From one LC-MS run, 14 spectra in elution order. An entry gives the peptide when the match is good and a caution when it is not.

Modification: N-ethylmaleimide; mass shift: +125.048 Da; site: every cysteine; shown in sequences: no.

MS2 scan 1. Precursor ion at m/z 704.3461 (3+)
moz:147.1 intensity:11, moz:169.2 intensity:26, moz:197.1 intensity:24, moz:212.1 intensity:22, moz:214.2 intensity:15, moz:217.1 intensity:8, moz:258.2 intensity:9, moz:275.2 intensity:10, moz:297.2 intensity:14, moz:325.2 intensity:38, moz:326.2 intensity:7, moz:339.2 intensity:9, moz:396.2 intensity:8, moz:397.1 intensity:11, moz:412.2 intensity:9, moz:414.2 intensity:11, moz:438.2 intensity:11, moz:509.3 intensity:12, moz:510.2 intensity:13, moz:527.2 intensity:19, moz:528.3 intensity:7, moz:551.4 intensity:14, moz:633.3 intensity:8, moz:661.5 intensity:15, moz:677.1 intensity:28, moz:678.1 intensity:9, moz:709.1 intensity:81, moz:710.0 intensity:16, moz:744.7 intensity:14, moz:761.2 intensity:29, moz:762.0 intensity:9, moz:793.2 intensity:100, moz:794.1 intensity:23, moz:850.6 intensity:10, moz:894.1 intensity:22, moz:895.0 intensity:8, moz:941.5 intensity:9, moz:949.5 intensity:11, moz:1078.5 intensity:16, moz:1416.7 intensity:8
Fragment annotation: 147.1 y1, 169.2 a2, 197.1 b2, 258.2 y2-NH3, 275.2 y2, 297.2 a3, 325.2 b3, 412.2 b4, 438.2 y3, 509.3 b5-H2O, 510.2 b5-NH3, 527.2 b5, 528.3 b5 isotope, 551.4 y4, 709.1 y11(2+), 744.7 y12(2+), 793.2 y13(2+), 850.6 y14(2+), 894.1 y15(2+), 941.5 y7, 1078.5 y8, 1416.7 y11
Rank 1: [Delta:H(2)C(2)]-LGQSDPAPLQHQM[Oxidation]DIYQK, probable
Protein: Transketolase (TKT, P29401)
Species: Homo sapiens

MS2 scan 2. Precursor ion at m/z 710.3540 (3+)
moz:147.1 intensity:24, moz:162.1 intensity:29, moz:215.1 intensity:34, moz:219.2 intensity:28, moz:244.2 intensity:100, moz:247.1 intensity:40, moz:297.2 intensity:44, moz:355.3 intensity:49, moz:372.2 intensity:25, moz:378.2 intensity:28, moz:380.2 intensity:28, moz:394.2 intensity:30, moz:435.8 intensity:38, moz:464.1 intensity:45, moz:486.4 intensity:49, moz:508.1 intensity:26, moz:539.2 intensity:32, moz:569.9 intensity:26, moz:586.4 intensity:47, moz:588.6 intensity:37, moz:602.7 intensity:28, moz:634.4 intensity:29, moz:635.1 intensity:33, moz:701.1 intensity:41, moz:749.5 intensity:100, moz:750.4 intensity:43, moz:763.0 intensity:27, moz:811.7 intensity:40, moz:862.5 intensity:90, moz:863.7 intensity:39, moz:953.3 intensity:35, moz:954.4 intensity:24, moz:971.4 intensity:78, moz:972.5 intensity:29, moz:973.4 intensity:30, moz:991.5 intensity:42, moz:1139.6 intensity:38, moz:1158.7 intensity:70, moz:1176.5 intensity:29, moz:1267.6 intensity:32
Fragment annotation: 147.1 y1, 162.1 a1, 219.2 a2, 244.2 y2, 247.1 b2, 372.2 y3, 394.2 b3, 435.8 b7(2+), 486.4 b8(2+), 508.1 b4, 586.4 y5, 634.4 b11(2+), 749.5 y6, 750.4 y6 isotope, 763.0 y13(2+), 811.7 y14(2+), 862.5 y7, 863.7 y7 isotope, 971.4 b8, 972.5 b8 isotope, 1139.6 b10, 1158.7 y10, 1267.6 b11
Rank 1: [Delta:H(2)C(2)]-YGM[Oxidation]NPHQTPAQLYTLQPK, likely

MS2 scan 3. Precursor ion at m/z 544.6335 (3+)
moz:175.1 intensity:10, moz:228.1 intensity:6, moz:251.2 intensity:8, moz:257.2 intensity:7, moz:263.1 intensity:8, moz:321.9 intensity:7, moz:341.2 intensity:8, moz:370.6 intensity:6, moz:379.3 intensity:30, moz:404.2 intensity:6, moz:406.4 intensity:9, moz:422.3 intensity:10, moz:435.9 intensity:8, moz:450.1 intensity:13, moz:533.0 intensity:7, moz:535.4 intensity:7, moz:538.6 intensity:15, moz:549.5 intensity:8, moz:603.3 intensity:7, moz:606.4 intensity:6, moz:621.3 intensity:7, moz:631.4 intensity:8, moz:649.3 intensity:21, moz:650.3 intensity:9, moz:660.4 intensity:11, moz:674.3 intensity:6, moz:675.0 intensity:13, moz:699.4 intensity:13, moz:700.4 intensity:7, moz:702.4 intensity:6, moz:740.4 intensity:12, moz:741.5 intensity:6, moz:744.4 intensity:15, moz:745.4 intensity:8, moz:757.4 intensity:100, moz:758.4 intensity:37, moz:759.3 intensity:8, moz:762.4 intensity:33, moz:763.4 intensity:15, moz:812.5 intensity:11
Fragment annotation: 175.1 y1, 257.2 a2, 379.3 y6(2+), 422.3 b3, 435.9 y7(2+), 450.1 y11(3+), 535.4 b4, 549.5 y9(2+), 631.4 b5-H2O, 649.3 b5, 650.3 b5 isotope, 660.4 y5, 674.3 y11(2+), 740.4 y6-NH3, 741.5 y6-NH3 isotope, 744.4 b6-H2O, 745.4 b6-H2O isotope, 757.4 y6, 758.4 y6 isotope, 762.4 b6, 763.4 b6 isotope
Rank 1: [Acetyl]-ELHINLIPNKQDR, likely

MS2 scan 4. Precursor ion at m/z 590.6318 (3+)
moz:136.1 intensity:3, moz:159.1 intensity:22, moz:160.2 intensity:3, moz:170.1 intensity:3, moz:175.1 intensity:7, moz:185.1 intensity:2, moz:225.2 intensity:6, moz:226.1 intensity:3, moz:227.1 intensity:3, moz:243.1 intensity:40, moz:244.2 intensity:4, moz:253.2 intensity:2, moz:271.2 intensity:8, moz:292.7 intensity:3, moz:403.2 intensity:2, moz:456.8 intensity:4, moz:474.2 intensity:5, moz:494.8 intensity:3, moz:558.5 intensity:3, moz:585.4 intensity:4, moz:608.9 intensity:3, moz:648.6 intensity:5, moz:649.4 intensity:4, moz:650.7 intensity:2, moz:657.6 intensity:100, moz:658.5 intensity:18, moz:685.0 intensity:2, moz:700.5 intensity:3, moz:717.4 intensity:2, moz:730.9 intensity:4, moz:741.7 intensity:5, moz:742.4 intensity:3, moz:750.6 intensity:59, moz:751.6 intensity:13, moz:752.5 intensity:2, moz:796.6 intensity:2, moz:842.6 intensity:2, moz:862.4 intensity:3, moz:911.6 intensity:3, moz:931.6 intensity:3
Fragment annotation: 159.1 imm(W), 175.1 y1, 243.1 a2, 253.2 b2-H2O, 271.2 b2, 403.2 y3, 474.2 y4, 558.5 y9(2+), 608.9 y10(2+), 657.6 y11(2+), 750.6 y12(2+)
Rank 1: [Acetyl]-DIWPTRDEIQAVER, likely

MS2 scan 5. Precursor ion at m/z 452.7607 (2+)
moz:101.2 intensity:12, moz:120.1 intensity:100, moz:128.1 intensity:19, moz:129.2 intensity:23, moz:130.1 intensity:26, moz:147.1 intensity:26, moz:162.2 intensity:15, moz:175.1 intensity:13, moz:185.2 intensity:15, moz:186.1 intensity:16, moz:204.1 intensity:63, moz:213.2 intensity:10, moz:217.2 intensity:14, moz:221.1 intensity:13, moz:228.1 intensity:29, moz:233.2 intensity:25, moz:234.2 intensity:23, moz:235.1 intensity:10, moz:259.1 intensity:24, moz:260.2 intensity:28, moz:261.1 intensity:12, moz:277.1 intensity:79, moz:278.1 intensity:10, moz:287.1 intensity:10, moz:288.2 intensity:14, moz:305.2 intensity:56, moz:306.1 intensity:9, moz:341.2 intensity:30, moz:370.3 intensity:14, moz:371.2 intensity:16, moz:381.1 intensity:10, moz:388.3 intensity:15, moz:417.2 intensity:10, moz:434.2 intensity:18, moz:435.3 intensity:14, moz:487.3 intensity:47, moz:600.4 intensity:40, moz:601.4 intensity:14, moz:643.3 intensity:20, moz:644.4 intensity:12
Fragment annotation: 120.1 imm(F), 129.2 y1-H2O, 130.1 a1 or y1-NH3, 147.1 y1, 260.2 y2, 277.1 a2, 287.1 b2-H2O, 305.2 b2, 370.3 y3-H2O, 371.2 y3-NH3, 388.3 y3, 487.3 y4, 600.4 y5, 601.4 y5 isotope
Rank 1: [Acetyl]-DFLVQIK, possible

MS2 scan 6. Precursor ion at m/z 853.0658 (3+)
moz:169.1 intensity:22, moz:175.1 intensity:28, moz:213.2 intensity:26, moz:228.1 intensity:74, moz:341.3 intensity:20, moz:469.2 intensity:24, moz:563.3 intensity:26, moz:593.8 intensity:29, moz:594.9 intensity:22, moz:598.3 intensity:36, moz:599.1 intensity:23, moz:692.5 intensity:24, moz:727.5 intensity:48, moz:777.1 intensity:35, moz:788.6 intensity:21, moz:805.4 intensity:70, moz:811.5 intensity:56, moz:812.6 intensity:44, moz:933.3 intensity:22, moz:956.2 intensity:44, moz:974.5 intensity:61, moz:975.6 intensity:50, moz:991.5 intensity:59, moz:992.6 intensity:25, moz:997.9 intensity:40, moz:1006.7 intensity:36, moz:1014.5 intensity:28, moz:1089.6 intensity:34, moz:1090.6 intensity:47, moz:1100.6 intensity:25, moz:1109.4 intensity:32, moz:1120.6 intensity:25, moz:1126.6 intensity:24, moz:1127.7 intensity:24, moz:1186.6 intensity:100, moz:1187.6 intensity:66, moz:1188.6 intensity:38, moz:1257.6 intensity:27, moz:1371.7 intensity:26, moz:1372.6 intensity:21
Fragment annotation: 175.1 y1, 228.1 b2, 341.3 b3, 469.2 y3, 593.8 y9(2+), 598.3 y4, 811.5 y6 or b7, 974.5 y7, 1089.6 y8, 1109.4 y18(2+), 1126.6 b10, 1186.6 y9, 1187.6 y9 isotope, 1257.6 b11, 1371.7 b12, 1372.6 b12 isotope
Rank 1: [Acetyl]-ANIVAYHDSIMNPDYNVEFFR, likely

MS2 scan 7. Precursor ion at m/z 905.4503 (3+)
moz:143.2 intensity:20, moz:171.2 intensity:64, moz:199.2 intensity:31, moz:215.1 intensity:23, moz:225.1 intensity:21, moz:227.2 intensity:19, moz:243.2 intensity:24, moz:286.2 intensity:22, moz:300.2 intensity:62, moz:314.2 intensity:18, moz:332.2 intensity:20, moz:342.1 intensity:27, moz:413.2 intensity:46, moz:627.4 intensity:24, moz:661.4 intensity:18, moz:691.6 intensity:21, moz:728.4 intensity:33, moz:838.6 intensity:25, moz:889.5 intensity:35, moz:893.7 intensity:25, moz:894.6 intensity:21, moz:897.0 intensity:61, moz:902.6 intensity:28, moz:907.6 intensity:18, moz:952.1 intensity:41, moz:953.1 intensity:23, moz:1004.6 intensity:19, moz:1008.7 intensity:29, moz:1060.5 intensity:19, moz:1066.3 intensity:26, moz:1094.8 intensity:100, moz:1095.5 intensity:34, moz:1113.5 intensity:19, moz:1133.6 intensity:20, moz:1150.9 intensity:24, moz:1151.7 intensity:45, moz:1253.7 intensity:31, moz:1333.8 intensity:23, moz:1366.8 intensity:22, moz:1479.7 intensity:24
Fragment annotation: 143.2 a2, 171.2 b2, 286.2 y2-H2O, 300.2 b3, 413.2 b4, 838.6 y13(2+), 889.5 y7, 902.6 y14(2+), 952.1 y15(2+), 1004.6 y8, 1008.7 y16(2+), 1066.3 y17(2+), 1094.8 y18(2+), 1133.6 y9, 1150.9 y19(2+), 1333.8 y11
Rank 1: AVELLGDIVQNCSLEDSQIEKER at M+1, confident
Chemical formula: C114H189N31O43S
Protein: Cytochrome b-c1 complex subunit 1, mitochondrial (UQCRC1, P31930)
Species: Homo sapiens

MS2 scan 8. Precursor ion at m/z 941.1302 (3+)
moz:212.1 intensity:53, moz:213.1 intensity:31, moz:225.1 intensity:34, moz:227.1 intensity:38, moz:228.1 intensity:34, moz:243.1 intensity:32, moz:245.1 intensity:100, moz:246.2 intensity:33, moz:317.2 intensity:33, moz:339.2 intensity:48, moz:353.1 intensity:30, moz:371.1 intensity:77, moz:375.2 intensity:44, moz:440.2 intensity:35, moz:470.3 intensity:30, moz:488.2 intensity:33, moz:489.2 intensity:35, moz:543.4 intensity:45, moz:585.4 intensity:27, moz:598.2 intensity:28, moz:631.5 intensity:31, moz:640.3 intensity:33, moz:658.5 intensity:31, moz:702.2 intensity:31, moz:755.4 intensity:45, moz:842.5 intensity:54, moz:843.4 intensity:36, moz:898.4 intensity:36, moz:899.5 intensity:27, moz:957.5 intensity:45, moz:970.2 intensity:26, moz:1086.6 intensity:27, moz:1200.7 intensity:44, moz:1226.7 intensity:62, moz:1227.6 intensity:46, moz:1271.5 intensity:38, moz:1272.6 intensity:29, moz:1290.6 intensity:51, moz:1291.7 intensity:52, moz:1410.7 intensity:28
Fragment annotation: 225.1 b2-H2O, 243.1 b2, 246.2 y2, 317.2 y3, 353.1 b3-H2O, 371.1 b3, 470.3 b4, 543.4 y5, 598.2 b5, 658.5 y6, 702.2 y13(2+), 755.4 y7, 842.5 y8, 843.4 y8 isotope, 957.5 y9, 1086.6 y10, 1200.7 b10, 1290.6 y12, 1291.7 y12 isotope
Rank 1: [Acetyl]-EAQVQYPLQTFAIGM[Oxidation]EDSPDLLAAR, likely

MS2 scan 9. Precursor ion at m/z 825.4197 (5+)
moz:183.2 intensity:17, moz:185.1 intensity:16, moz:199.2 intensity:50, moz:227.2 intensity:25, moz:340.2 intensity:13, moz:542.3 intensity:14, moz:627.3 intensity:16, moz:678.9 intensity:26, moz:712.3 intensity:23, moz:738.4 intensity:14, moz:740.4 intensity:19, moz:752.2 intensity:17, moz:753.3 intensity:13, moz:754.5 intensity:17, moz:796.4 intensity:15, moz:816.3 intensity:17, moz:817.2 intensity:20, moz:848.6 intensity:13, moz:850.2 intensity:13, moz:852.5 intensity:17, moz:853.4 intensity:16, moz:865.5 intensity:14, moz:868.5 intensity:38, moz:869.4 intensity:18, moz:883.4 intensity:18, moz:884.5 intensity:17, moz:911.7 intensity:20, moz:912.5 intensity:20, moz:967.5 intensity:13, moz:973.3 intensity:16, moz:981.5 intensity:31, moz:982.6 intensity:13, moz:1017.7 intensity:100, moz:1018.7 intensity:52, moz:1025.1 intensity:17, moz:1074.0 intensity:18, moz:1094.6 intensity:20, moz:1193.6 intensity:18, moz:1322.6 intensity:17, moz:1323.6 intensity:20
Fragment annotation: 199.2 a2, 227.2 b2, 738.4 y5, 796.4 b7, 852.5 y6, 911.7 y23(3+), 1017.7 y16(2+), 1074.0 y17(2+), 1094.6 b10, 1193.6 y8, 1322.6 y9
Rank 1: IIPTLEEGLQLPSPTATSQLPLESDAVECLNYQHYK, probable
Chemical formula: C184H288N44O61S

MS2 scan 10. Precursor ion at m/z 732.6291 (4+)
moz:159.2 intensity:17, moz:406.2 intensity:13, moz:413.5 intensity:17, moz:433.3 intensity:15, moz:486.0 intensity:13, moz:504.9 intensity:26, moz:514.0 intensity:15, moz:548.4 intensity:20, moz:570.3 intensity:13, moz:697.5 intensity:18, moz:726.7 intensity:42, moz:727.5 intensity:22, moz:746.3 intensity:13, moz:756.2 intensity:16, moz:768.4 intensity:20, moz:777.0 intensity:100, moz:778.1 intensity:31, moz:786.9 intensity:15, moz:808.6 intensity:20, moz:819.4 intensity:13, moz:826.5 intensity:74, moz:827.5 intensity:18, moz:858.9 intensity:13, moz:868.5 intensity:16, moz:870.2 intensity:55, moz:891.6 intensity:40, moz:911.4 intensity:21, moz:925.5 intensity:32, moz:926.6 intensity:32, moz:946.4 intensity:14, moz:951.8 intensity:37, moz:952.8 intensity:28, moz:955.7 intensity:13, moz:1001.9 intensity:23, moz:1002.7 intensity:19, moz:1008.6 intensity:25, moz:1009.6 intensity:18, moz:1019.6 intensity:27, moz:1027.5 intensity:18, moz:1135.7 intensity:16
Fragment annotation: 406.2 b3, 514.0 b9(2+), 548.4 y4, 697.5 b6, 726.7 y12(2+), 777.0 y13(2+), 826.5 b7 or y14(2+), 870.2 y15(2+), 891.6 y7, 925.5 b8, 951.8 y16(2+), 1001.9 y17(2+), 1008.6 b9-H2O, 1009.6 b9-H2O isotope, 1019.6 y8, 1135.7 y20-H2O(2+)
Rank 1: [Acetyl]-LLHYAGEVTYSVTGFLDKNNDLLFR, possible

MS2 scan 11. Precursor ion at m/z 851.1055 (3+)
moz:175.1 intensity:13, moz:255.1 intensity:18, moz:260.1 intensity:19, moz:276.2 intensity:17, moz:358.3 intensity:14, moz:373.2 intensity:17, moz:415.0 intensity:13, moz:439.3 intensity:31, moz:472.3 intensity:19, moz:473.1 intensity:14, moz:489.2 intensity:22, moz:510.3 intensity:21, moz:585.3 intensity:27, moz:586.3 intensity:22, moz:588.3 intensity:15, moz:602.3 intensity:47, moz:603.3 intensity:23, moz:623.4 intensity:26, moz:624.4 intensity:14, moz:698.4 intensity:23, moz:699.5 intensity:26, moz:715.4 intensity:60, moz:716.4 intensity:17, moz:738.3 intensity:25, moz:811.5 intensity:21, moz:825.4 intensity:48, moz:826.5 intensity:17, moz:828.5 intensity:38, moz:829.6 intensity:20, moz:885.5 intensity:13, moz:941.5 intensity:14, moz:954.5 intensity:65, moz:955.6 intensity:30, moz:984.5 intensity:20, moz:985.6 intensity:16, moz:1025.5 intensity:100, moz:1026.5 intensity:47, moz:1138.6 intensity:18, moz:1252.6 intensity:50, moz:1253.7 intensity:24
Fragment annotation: 175.1 y1, 276.2 y2, 358.3 b6(2+) or b3-NH3, 415.0 b7(2+), 439.3 y3, 472.3 b4-NH3, 489.2 b4, 510.3 y4, 585.3 b5-NH3, 602.3 b5, 603.3 b5 isotope, 623.4 y5, 624.4 y5 isotope, 698.4 b13-H2O(2+) or b6-NH3, 715.4 b6, 716.4 b6 isotope, 738.3 y6, 811.5 b7-NH3, 825.4 y7, 826.5 y7 isotope, 828.5 b7, 829.6 b7 isotope, 941.5 b8, 954.5 y8, 955.6 y8 isotope, 1025.5 y9, 1026.5 y9 isotope, 1138.6 y10, 1252.6 y11, 1253.7 y11 isotope
Rank 1: [Acetyl]-QFGNILILSGDVNLAESDLAYTR, likely

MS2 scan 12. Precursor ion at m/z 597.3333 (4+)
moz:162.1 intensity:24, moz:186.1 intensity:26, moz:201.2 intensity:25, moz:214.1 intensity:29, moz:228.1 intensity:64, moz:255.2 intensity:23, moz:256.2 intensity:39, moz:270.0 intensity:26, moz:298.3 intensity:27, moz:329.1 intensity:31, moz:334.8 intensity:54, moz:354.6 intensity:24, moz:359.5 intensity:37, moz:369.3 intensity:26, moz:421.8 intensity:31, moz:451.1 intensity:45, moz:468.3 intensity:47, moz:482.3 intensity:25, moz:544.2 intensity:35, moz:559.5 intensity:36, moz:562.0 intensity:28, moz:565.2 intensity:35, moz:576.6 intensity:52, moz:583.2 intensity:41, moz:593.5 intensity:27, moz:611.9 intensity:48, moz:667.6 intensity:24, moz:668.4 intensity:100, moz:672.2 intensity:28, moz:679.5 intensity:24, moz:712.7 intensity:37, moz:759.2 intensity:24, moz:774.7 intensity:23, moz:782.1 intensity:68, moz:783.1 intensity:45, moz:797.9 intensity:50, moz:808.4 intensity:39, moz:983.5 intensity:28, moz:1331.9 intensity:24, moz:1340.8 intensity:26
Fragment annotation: 228.1 a2, 256.2 b2, 334.8 y5(2+), 369.3 b3, 468.3 b4, 583.2 b5 or b10(2+), 611.9 y10(2+), 668.4 y5 or y11(2+), 679.5 b6-NH3, 782.1 y13(2+)
Rank 1: [Acetyl]-VNIVDLQQVINVDLIHIENR, possible

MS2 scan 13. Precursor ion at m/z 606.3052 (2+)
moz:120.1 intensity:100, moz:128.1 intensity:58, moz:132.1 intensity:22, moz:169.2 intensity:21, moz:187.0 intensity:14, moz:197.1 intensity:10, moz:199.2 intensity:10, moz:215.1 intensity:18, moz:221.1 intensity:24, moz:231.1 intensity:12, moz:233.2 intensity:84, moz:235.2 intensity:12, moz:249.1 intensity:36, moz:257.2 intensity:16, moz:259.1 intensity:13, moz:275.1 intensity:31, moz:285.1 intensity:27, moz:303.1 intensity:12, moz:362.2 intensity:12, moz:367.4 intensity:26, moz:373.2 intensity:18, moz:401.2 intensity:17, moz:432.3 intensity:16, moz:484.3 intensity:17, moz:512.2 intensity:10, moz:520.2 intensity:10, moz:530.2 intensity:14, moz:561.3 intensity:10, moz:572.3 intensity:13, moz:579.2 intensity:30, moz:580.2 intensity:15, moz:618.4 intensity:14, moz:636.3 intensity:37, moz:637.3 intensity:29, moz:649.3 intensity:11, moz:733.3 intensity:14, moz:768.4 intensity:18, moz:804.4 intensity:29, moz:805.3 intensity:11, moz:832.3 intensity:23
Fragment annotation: 120.1 imm(F), 128.1 a1, 132.1 y1, 233.2 y2, 275.1 a2, 285.1 b2-H2O, 303.1 b2, 362.2 y3-H2O, 432.3 b3, 561.3 b4-H2O, 579.2 b4, 580.2 b4 isotope, 636.3 b5, 733.3 b6, 804.4 a7, 832.3 b7
Rank 1: [Acetyl]-IFEM[Oxidation]GPVFTL, likely

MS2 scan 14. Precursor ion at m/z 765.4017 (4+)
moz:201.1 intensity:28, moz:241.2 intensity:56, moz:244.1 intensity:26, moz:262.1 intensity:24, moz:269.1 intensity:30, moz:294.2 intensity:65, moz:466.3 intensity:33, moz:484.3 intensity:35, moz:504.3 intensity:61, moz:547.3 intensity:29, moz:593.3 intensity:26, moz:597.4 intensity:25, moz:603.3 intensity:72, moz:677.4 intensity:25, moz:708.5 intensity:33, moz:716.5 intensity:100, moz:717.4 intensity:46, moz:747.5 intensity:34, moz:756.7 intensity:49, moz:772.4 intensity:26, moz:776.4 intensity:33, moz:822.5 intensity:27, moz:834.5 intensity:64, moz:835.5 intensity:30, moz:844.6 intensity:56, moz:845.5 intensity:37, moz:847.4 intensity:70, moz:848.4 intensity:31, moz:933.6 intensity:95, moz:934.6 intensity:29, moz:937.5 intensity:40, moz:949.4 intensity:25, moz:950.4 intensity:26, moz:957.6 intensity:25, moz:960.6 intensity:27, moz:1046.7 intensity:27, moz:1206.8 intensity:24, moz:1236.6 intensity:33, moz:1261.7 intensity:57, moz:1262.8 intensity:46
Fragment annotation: 241.2 b2, 244.1 y2-H2O, 262.1 y2, 504.3 y4, 603.3 y5, 677.4 b6, 716.5 y6, 717.4 y6 isotope, 776.4 b7, 844.6 y7, 845.5 y7 isotope, 847.4 b8, 848.4 b8 isotope, 957.6 y8, 960.6 b9, 1261.7 b12-H2O, 1262.8 b12-H2O isotope
Rank 1: [Acetyl]-VVHAVEVALATFNAESNGSYLQLVEISR, unlikely

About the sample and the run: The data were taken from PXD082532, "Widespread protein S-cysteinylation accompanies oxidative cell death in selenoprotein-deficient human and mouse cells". Organisms in this study: Homo sapiens and Mus musculus. The study asks whether disrupting selenocysteine metabolism upstream of GPX4 drives oxidative cell death, measuring protein S-cysteinylation. PSTK-knockout human HT-1080 cells and Txnrd1-knockout mouse Pfa1 cells were treated with or without buthionine sulfoximine to deplete glutathione, in the presence of liproxstatin-1, and cysteinylated, NEM-capped and unmodified cysteines were quantified in the same run. Experimental condition: extract: in-gel tryptic digest. The digestion used trypsin. The spectra come from Orbitrap Fusion Lumos, and fragmentation was by HCD. Fragment m/z values are accurate only to about 0.5.